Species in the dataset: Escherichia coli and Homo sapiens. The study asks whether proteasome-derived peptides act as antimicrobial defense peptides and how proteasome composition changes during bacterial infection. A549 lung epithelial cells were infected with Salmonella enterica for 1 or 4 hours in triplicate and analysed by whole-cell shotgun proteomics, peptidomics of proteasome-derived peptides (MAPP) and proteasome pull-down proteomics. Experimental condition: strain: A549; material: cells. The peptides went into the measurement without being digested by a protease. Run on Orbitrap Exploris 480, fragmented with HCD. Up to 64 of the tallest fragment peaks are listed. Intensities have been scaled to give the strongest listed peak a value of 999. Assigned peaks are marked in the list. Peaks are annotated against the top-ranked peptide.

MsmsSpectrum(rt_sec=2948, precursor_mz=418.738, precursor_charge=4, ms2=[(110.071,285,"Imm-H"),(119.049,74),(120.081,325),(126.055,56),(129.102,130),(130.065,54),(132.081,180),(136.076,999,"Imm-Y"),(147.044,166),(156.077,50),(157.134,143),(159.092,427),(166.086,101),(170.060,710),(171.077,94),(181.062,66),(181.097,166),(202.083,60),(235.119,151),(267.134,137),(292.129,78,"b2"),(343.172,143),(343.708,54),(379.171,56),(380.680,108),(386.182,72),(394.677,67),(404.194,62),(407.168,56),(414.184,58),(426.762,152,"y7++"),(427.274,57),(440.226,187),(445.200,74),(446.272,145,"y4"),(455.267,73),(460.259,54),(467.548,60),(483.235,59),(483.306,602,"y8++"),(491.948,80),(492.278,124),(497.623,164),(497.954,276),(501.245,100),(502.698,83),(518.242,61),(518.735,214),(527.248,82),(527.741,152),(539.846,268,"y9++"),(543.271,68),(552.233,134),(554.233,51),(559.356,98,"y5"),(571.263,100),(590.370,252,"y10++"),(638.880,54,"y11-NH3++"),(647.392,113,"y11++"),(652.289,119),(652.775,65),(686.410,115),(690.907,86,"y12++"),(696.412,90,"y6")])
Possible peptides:
1) YQSNTILRHLGRTL: 99%
Modified residues: none | Chemical formula: C73H122N24O21 | Backbone bonds with an ion: 9 of 13 | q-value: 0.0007 | Protein match: Glutathione S-transferase P (GSTP1, P09211) | Species: Homo sapiens